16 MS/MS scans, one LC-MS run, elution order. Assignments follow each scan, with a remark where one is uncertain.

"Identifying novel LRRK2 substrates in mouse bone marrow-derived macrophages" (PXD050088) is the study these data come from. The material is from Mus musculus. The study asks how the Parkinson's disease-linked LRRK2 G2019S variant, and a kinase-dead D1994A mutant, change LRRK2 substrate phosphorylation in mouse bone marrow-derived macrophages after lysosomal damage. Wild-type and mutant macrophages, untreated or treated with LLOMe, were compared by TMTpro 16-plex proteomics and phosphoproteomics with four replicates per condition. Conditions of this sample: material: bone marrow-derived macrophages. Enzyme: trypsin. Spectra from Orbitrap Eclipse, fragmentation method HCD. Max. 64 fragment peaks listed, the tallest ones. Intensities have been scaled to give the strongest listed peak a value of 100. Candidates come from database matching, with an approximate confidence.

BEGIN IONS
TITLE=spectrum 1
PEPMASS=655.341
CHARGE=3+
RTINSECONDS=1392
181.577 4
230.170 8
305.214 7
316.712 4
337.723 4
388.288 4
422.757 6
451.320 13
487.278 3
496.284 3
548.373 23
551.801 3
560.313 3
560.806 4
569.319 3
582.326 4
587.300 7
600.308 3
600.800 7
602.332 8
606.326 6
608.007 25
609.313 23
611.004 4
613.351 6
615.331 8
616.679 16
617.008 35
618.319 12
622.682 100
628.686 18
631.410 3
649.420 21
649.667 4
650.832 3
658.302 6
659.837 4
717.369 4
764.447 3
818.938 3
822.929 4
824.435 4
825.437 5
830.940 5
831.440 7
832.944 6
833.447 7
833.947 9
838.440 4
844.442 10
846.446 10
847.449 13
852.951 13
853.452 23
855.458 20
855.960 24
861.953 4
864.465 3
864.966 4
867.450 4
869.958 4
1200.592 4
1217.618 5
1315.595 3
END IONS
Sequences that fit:
* [+304.2071]-GRRTS[+79.9663]EEDTPK[+304.2071], leaning, 70%
* [+304.2071]-GRRT[+79.9663]SEEDTPK[+304.2071], doubtful, 30%
The doubt is over which residue is modified.
Ions assigned under the best match:
305.214: intact tag
337.723: b3^2
422.757: b5-H3PO4^2
451.320: y1
487.278: b6-H3PO4^2
548.373: y2
551.801: b7-H3PO4^2
609.313: b8-H3PO4^2
622.682: p-H3PO4^3
631.410: y3-H2O
649.420: y3
649.667: p-NH3^3
658.302: b8^2
659.837: b9-H3PO4^2
764.447: y4
1217.618: b8-H3PO4
1315.595: b8

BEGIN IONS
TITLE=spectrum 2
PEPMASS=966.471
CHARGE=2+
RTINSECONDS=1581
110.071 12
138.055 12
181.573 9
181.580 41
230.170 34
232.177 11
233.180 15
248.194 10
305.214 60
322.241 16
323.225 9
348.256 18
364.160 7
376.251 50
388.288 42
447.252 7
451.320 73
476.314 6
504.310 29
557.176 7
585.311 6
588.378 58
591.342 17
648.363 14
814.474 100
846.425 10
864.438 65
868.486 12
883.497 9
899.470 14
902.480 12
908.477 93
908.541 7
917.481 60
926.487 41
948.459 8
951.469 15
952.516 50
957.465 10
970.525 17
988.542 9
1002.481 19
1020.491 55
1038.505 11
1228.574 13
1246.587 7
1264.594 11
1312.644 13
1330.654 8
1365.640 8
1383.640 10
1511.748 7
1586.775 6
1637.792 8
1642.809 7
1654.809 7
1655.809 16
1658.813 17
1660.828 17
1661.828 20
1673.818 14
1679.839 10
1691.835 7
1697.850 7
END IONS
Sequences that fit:
* [+304.2071]-AQSGTDSS[+79.9663]PEHK[+304.2071], confident, 99%
PTMs: a TMTpro tag on the N-terminus, phosphorylation on S8 and a TMTpro tag on K12
Matched intensity: 51%
Bond coverage: 9 of 11
Order taken from the database: T5-D6, P9-E10
Ions assigned:
110.071: Imm-H
305.214: intact tag
348.256: a1
364.160: int. PEH
376.251: b1
451.320: y1
476.314: a2
504.310: b2
588.378: y2
591.342: b3
648.363: b4
814.474: y4
846.425: b6-H2O
864.438: b6
883.497: y5-H3PO4
917.481: p-H3PO4^2
951.469: b7
957.465: p-H2O^2
970.525: y6-H3PO4
1020.491: b8-H3PO4
1246.587: b10-H3PO4
1330.654: y10-H3PO4
1383.640: b11-H3PO4

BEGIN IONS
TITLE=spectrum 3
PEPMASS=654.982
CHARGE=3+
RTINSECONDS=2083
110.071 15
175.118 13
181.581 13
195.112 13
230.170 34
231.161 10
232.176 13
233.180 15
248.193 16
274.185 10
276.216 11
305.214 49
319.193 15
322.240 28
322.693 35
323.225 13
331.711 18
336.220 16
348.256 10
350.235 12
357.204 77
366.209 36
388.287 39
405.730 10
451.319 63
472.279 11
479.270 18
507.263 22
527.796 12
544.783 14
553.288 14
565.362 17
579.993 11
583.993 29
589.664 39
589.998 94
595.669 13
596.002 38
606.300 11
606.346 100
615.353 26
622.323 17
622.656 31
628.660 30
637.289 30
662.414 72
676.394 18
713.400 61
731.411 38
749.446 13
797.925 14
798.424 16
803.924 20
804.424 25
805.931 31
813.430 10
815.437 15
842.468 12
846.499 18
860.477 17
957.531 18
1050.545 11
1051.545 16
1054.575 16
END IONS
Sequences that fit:
* [+304.2071]-RNQY[+79.9663]QSSS[+79.9663]PK[+304.2071], doubtful, 35%
* [+304.2071]-RNQY[+79.9663]QSS[+79.9663]SPK[+304.2071], doubtful, 10%
* [+304.2071]-RNQY[+79.9663]QS[+79.9663]SSPK[+304.2071], doubtful, 5%
* another sequence or form, tentative, 50%
The doubt is over which residue is modified.
Ions assigned under the best match:
231.161: b1^2
305.214: intact tag
451.319: y1
622.323: p-H3PO4^3
622.656: p-H3PO4^3 isotope

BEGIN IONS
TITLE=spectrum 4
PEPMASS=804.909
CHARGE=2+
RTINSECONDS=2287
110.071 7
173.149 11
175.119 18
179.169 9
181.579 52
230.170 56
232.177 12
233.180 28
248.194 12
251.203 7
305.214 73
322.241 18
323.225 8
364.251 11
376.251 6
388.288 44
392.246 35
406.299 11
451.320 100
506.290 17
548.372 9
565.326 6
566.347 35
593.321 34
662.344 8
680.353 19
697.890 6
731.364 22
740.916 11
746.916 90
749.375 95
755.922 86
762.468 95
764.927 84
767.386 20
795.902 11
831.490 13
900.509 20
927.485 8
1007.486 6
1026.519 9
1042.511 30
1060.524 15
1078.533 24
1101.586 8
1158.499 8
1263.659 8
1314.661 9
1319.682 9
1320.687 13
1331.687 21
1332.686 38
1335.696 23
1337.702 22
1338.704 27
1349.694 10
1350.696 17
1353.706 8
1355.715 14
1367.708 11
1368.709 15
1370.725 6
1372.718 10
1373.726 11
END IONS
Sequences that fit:
* [+304.2071]-SNSSS[+79.9663]PVDK[+304.2071], confident, 99%
PTMs: a TMTpro tag on the N-terminus, phosphorylation on S5 and a TMTpro tag on K9
Matched intensity: 42%
Bond coverage: 7 of 8
Order taken from the database: P6-V7
Ions assigned:
305.214: intact tag
364.251: a1
392.246: b1
451.320: y1
506.290: b2
565.326: a3
566.347: y2
593.321: b3
662.344: b4-H2O
680.353: b4
749.375: b5-H3PO4
755.922: p-H3PO4^2
762.468: y4
795.902: p-H2O^2
831.490: y5-H3PO4
1060.524: b8-H3PO4
1158.499: b8

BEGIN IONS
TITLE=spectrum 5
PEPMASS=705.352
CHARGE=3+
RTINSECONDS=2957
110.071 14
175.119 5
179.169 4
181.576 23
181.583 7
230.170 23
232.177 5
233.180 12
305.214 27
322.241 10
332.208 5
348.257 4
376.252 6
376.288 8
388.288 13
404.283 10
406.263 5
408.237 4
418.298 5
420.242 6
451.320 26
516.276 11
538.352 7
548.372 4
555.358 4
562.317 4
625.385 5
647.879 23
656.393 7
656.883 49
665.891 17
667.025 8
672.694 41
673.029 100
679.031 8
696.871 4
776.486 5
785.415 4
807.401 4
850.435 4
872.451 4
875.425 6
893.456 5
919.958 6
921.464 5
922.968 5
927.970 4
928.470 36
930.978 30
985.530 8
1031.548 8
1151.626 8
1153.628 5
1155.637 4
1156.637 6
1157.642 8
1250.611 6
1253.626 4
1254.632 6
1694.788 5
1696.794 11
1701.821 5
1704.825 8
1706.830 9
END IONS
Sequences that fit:
* [+304.2071]-VAS[+79.9663]RDTDLSC[+57.0215]SSK[+304.2071], fairly confident, 95%
* [+304.2071]-VASRDT[+79.9663]DLSC[+57.0215]SSK[+304.2071], doubtful, 5%
The doubt is over which residue is modified.
PTMs: a TMTpro tag on the N-terminus, phosphorylation on S3, carbamidomethylation on C10 and a TMTpro tag on K13
Matched intensity: 23%
Bond coverage: 7 of 12
Order taken from the database: A2-D7
Ions assigned under the best match:
305.214: intact tag
376.288: a1
404.283: b1
408.237: b5-H3PO4^2
451.320: y1
516.276: b7-H3PO4^2
538.352: y2
625.385: y3
672.694: p-H3PO4^3
785.415: y4
872.451: y5
985.530: y6
1031.548: b7-H3PO4

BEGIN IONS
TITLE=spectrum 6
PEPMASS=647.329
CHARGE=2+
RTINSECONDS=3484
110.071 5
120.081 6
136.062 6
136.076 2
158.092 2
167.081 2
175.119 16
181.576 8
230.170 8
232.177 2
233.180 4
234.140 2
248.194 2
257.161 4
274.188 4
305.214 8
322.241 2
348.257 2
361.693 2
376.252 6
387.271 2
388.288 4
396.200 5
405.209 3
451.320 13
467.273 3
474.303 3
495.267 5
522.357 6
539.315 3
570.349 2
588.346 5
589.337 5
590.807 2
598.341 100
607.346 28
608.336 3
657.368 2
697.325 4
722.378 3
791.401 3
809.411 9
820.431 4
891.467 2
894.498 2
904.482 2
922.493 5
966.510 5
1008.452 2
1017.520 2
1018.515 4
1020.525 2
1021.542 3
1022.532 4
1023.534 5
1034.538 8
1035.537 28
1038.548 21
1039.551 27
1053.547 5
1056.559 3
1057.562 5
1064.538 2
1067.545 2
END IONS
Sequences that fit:
* [+304.2071]-AYS[+79.9663]NSIVR, confident, 99%
PTMs: a TMTpro tag on the N-terminus and phosphorylation on S3
Matched intensity: 41%
Bond coverage: 7 of 7
Order taken from the database: none
Ions assigned:
136.076: Imm-Y
158.092: y1-NH3
175.119: y1
257.161: y2-NH3
274.188: y2
305.214: intact tag
348.257: a1
376.252: b1
387.271: y3
474.303: y4
539.315: b2
588.346: y5
598.341: p-H3PO4^2
608.336: b3-H3PO4
657.368: y6-H3PO4
722.378: b4-H3PO4
809.411: b5-H3PO4
820.431: y7-H3PO4
922.493: b6-H3PO4

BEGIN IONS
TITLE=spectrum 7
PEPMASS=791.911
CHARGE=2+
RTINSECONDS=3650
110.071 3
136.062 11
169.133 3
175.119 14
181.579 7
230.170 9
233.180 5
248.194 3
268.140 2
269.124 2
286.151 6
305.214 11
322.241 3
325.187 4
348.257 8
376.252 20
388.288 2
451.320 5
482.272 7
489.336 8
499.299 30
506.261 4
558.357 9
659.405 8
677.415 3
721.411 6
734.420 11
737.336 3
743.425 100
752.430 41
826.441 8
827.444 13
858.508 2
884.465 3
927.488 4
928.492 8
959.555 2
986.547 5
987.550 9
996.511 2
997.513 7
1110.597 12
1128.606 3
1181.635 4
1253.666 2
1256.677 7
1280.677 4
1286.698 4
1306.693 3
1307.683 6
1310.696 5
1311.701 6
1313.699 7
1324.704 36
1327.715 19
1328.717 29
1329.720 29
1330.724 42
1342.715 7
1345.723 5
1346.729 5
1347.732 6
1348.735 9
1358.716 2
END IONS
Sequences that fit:
* [+304.2071]-ALS[+79.9663]TPTEPVQR, confident, 98%
PTMs: a TMTpro tag on the N-terminus and phosphorylation on S3
Matched intensity: 21%
Bond coverage: 6 of 10
Order taken from the database: P5-E7, P8-Q10
Ions assigned:
175.119: y1
286.151: y2-NH3
305.214: intact tag
348.257: a1
376.252: b1
482.272: y4-NH3
489.336: b2
499.299: y4
558.357: b3-H3PO4
659.405: b4-H3PO4
826.441: y7
927.488: y8
986.547: b7-H3PO4
996.511: y9-H3PO4

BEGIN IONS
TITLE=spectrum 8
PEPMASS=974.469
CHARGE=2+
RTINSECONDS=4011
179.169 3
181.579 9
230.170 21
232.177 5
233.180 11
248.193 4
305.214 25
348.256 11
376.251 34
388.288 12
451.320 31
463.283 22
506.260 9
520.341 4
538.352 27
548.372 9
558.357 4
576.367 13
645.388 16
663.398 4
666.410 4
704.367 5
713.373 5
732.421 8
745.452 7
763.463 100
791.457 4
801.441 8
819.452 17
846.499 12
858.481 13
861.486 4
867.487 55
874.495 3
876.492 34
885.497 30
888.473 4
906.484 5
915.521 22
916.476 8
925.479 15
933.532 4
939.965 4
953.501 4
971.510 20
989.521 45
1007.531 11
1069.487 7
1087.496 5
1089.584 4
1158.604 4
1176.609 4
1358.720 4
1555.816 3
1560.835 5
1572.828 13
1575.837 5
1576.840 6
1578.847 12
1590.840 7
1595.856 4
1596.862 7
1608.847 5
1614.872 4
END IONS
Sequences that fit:
* [+304.2071]-ASLSS[+79.9663]SST[+79.9663]PQSK[+304.2071], tentative, 55%
* [+304.2071]-ASLSSS[+79.9663]ST[+79.9663]PQSK[+304.2071], doubtful, 35%
The doubt is over which residue is modified.
Ions assigned under the best match:
305.214: intact tag
348.256: a1
376.251: b1
451.320: y1
463.283: b2
520.341: y2-H2O
538.352: y2
548.372: a3
558.357: b3-H2O
576.367: b3
645.388: b4-H2O
663.398: b4
666.410: y3
732.421: b5-H3PO4
745.452: y4-H2O
763.463: y4
819.452: b6-H3PO4
846.499: y5-H3PO4
906.484: b7-H3PO4
925.479: p-H3PO4^2
933.532: y6-H3PO4
1087.496: b8-H3PO4

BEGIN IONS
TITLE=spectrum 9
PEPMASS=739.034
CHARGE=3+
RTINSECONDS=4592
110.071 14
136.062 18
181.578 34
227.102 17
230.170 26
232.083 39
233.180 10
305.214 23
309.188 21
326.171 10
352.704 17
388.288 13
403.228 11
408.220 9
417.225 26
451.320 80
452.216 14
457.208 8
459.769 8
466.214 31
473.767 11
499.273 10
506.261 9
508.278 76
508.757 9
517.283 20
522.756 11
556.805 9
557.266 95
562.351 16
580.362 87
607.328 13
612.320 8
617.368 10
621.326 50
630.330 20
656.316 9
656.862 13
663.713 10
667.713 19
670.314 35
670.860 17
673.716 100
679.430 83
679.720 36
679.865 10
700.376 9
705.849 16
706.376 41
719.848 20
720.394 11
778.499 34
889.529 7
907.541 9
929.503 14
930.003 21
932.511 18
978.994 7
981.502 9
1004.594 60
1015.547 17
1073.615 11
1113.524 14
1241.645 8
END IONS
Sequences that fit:
* [+304.2071]-RSS[+79.9663]SELS[+79.9663]PEVVEK[+304.2071], tentative, 60%
* [+304.2071]-RS[+79.9663]SSELS[+79.9663]PEVVEK[+304.2071], doubtful, 30%
* [+304.2071]-RSSS[+79.9663]ELS[+79.9663]PEVVEK[+304.2071], doubtful, 5%
The doubt is over which residue is modified.
Ions assigned under the best match:
227.102: int. PE
305.214: intact tag
309.188: b3-H3PO4^2
326.171: int. PEV
352.704: b4-H3PO4^2
417.225: b5-H3PO4^2
451.320: y1
457.208: b5-H2O^2
466.214: b5^2
473.767: b6-H3PO4^2
522.756: b6^2
557.266: b7-H3PO4^2
562.351: y2-H2O
580.362: y2
617.368: b3-H3PO4
670.314: b9-H3PO4^2
679.430: y3
706.376: p-H3PO4^3
719.848: b10-H3PO4^2
778.499: y4
889.529: y5-H2O
907.541: y5
1004.594: y6
1073.615: y7-H3PO4
1113.524: b7-H3PO4

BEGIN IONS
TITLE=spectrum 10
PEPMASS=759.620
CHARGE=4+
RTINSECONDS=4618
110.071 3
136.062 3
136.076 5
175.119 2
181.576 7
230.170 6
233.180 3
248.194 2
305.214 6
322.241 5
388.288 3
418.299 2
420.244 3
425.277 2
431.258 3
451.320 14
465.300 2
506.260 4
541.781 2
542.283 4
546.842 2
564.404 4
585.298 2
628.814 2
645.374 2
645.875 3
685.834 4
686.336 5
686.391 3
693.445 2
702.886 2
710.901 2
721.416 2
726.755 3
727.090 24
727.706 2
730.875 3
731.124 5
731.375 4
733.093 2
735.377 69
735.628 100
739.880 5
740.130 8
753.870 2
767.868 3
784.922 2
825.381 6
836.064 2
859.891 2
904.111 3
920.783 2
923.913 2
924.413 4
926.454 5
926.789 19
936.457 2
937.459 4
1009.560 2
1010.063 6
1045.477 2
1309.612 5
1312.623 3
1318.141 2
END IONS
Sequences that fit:
* [+304.2071]-RQNYSESSNYDS[+79.9663]ELEREIK[+304.2071], fairly confident, 90%
PTMs: a TMTpro tag on the N-terminus, phosphorylation on S12 and a TMTpro tag on K19
Matched intensity: 16%
Bond coverage: 8 of 18
Order taken from the database: R1-E6, Y10-E15
Ions assigned:
136.076: Imm-Y
305.214: intact tag
425.277: y4^2
451.320: y1
541.781: b6^2
564.404: y2
585.298: b7^2
628.814: b8^2
645.374: y8-H3PO4^2
645.875: y8-H3PO4^2 isotope
685.834: b9^2
686.336: b9^2 isotope
686.391: b3-NH3
693.445: y3
702.886: y9-H3PO4^2
923.913: b13-H3PO4^2
924.413: b13-H3PO4^2 isotope

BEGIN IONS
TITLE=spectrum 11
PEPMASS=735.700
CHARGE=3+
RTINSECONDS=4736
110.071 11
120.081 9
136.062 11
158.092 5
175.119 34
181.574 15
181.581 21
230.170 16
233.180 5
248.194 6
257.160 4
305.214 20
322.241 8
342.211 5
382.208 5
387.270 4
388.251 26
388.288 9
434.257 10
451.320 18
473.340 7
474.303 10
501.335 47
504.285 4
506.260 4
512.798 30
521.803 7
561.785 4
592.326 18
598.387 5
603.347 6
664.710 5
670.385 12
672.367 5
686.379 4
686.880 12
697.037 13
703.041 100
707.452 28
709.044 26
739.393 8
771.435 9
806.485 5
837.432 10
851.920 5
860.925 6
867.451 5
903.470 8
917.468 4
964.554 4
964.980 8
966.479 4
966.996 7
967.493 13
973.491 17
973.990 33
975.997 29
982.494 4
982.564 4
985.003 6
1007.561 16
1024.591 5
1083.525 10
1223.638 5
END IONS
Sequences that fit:
* [+304.2071]-ESAFQSEPRVS[+79.9663]ESLVR, confident, 98%
PTMs: a TMTpro tag on the N-terminus and phosphorylation on S11
Matched intensity: 41%
Bond coverage: 9 of 15
Order taken from the database: S2-A3, S6-E7, P8-S11, L14-V15
Ions assigned:
120.081: Imm-F
158.092: y1-NH3
175.119: y1
257.160: y2-NH3
305.214: intact tag
387.270: y3
434.257: b1
474.303: y4
512.798: y9-H3PO4^2
561.785: y9^2
592.326: b3
603.347: y5
672.367: y6-H3PO4
703.041: p-H3PO4^3
739.393: b4
771.435: y7-H3PO4
837.432: y15-H3PO4^2
860.925: b13-H3PO4^2
867.451: b5
917.468: b14-H3PO4^2
966.996: b15-H3PO4^2
967.493: b15-H3PO4^2 isotope
1024.591: y9-H3PO4
1083.525: b7

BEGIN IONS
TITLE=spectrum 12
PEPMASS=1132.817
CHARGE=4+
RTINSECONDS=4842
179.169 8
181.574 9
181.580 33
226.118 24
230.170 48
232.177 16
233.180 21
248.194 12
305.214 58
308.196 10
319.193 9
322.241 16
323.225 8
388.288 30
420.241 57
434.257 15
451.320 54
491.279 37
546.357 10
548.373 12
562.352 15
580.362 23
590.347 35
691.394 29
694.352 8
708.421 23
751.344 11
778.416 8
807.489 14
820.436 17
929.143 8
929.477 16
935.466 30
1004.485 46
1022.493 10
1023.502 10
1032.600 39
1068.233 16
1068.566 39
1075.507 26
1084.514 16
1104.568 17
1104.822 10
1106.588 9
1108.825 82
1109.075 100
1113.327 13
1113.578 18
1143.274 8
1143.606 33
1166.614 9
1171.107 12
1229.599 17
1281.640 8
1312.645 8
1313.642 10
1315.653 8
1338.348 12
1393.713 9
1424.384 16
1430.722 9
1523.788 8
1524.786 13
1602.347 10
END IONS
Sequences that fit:
* [+304.2071]-DAVTEDS[+79.9663]PQPPLPSVRDEPVRPDQETQQPQVQEK[+304.2071], leaning, 75%
* [+304.2071]-DAVTEDSPQPPLPS[+79.9663]VRDEPVRPDQETQQPQVQEK[+304.2071], doubtful, 10%
* another sequence or form, doubtful, 15%
The doubt is over which residue is modified.
Ions assigned under the best match:
305.214: intact tag
308.196: int. PPL
420.241: b1
451.320: y1
491.279: b2
562.352: a3
580.362: y2
590.347: b3
691.394: b4
708.421: y3
807.489: y4
820.436: b5
935.466: b6
1004.485: b7-H3PO4
1032.600: y6
1229.599: b9-H3PO4
1313.642: y31^3

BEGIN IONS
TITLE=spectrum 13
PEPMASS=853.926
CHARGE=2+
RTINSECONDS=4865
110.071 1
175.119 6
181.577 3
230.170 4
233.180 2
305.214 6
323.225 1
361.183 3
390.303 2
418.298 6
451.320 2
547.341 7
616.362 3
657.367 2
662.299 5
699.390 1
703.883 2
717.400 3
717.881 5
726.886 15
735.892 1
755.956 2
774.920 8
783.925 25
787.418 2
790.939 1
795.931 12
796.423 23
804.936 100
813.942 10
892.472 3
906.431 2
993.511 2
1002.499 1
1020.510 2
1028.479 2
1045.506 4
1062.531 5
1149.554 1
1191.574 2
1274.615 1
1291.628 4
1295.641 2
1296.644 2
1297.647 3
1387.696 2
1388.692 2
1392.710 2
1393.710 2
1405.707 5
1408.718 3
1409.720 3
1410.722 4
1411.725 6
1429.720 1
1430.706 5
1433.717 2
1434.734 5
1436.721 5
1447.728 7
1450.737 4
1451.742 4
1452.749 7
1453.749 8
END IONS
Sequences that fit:
* [+304.2071]-LES[+79.9663]FESLRGER, confident, 99%
PTMs: a TMTpro tag on the N-terminus and phosphorylation on S3
Matched intensity: 41%
Bond coverage: 6 of 10
Order taken from the database: F4-E5, S6-R8, G9-E10
Ions assigned:
175.119: y1
305.214: intact tag
361.183: y3
390.303: a1
418.298: b1
547.341: b2
616.362: b3-H3PO4
699.390: y6-H2O
717.400: y6
717.881: b10-H3PO4^2
804.936: p-H3PO4^2
892.472: b5-H3PO4
993.511: y8
1062.531: y9-H3PO4
1191.574: y10-H3PO4

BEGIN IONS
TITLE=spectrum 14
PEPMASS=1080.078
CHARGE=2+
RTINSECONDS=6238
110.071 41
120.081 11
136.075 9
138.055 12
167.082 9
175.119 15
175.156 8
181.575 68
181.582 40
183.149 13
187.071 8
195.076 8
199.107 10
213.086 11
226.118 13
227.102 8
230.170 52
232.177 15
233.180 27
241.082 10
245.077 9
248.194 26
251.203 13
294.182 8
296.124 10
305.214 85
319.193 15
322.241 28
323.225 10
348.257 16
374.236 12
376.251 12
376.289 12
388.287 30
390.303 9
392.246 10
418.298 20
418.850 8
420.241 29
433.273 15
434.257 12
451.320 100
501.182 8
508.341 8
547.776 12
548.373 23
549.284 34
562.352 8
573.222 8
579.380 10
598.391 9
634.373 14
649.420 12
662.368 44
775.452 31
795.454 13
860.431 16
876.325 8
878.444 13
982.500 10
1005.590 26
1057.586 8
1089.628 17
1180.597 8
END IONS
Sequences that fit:
* [+304.2071]-DEILPTT[+79.9663]PISEQK[+304.2071], leaning, 75%
* [+304.2071]-DEILPT[+79.9663]TPISEQK[+304.2071], doubtful, 20%
The doubt is over which residue is modified.
Ions assigned under the best match:
305.214: intact tag
392.246: a1
420.241: b1
451.320: y1
549.284: b2
562.352: y2-NH3
579.380: y2
634.373: a3
662.368: b3
775.452: b4
795.454: y4
1005.590: y6

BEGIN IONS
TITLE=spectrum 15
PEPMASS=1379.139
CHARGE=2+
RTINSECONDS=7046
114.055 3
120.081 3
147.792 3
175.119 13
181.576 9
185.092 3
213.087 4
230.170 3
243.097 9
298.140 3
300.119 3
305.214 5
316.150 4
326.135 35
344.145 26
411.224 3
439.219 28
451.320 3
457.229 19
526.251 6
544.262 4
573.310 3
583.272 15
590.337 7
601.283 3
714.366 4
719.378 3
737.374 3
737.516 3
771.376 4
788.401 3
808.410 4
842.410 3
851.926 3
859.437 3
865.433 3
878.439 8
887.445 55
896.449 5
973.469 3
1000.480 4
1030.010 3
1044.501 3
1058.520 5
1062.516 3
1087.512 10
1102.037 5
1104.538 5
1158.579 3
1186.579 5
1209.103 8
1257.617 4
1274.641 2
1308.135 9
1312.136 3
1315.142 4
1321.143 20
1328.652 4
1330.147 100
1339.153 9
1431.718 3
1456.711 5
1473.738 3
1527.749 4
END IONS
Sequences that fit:
* [+42.0106]-AETLSGLGDASAAGAAAVSSAAS[+79.9663]ETGTRR, leaning, 80%
* [+42.0106]-AETLSGLGDASAAGAAAVS[+79.9663]SAASETGTRR, doubtful, 10%
* [+42.0106]-AETLSGLGDASAAGAAAVSS[+79.9663]AASETGTRR, doubtful, 10%
The doubt is over which residue is modified.
Ions assigned under the best match:
114.055: b1
175.119: y1
243.097: b2
316.150: a3
326.135: b3-H2O
344.145: b3
439.219: b4-H2O
457.229: b4
526.251: b5-H2O
544.262: b5
573.310: y5-NH3
583.272: b6-H2O
590.337: y5
601.283: b6
714.366: b7
719.378: y6
737.374: y16-H3PO4^2
788.401: y7-H3PO4
808.410: y18-H3PO4^2
851.926: y19-H3PO4^2
859.437: y8-H3PO4
887.445: y20-H3PO4^2
973.469: y22-H3PO4^2
1030.010: y23-H3PO4^2
1058.520: y24-H3PO4^2
1102.037: y25-H3PO4^2
1104.538: y11-H3PO4
1158.579: y26-H3PO4^2
1209.103: y27-H3PO4^2
1274.641: y13-H3PO4
1330.147: p-H3PO4^2
1473.738: y16-H3PO4

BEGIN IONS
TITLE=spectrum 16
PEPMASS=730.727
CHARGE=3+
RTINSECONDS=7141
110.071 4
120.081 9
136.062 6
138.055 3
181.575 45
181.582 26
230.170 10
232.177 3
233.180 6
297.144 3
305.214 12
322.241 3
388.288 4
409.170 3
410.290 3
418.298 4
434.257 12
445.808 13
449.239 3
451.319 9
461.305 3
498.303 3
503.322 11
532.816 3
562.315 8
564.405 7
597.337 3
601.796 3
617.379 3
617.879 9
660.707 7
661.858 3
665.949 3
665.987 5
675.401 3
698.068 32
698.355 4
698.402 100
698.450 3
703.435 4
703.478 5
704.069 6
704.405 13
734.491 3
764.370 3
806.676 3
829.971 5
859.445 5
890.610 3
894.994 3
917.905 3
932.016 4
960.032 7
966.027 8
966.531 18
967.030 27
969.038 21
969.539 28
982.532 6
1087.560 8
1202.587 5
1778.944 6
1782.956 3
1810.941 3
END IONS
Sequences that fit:
* [+304.2071]-EQIS[+79.9663]DIDDAVRK[+304.2071]L, confident, 99%
PTMs: a TMTpro tag on the N-terminus, phosphorylation on S4 and a TMTpro tag on K12
Matched intensity: 23%
Bond coverage: 8 of 12
Order taken from the database: S4-D5, I6-D7, V10-R11, K12-L13
Ions assigned:
305.214: intact tag
410.290: y4^2
434.257: b1
445.808: y5^2
503.322: y6^2
562.315: b2
564.405: y2
617.379: y8^2
675.401: b3
698.068: p-H3PO4^3
703.478: y3-NH3
829.971: y12-H3PO4^2
859.445: b5-H3PO4
890.610: y5
1087.560: b7-H3PO4
1202.587: b8-H3PO4